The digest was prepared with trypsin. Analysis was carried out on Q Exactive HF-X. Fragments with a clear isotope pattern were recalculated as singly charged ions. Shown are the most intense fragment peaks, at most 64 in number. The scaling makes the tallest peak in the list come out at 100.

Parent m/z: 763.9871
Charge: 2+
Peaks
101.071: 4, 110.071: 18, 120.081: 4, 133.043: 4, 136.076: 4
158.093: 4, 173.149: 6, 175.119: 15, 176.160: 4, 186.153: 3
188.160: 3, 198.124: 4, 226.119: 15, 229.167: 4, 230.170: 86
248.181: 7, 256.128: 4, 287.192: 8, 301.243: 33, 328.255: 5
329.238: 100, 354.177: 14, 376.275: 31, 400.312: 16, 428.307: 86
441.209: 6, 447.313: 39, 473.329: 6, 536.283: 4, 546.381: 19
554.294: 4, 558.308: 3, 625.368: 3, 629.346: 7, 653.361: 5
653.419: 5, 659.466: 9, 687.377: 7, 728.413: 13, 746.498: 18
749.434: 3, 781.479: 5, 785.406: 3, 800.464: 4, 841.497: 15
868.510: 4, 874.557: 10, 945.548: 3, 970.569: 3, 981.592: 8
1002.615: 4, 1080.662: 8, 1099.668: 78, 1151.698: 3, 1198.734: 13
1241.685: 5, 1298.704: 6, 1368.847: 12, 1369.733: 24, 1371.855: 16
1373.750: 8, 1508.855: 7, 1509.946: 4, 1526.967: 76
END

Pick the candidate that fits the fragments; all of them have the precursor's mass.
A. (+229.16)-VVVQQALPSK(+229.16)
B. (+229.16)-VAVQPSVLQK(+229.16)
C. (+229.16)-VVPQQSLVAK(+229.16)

Final answer: C, (+229.16)-VVPQQSLVAK(+229.16).

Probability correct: 0.99
Peak identities: 329.238 [b1], 428.307 [b2], 230.170 [intact tag], 1099.668 [y8], 1526.967 [prec], 447.313 [y2], 301.243 [a1], 376.275 [y1], 546.381 [y3], 746.498 [y5], 400.312 [a2], 226.119 [internal-PQ], 354.177 [internal-PQQ], 1198.734 [y9], 874.557 [y6], 659.466 [y4], 981.592 [b7], 1080.662 [b8], 441.209 [internal-PQQS], 653.419 [b4], 653.361 [internal-PQQSLV], 781.479 [b5], 554.294 [internal-PQQSL], 101.071 [imm. Q], 868.510 [b6], 1002.615 [y7], 198.124 [internal-PQ-CO], 1151.698 [b9]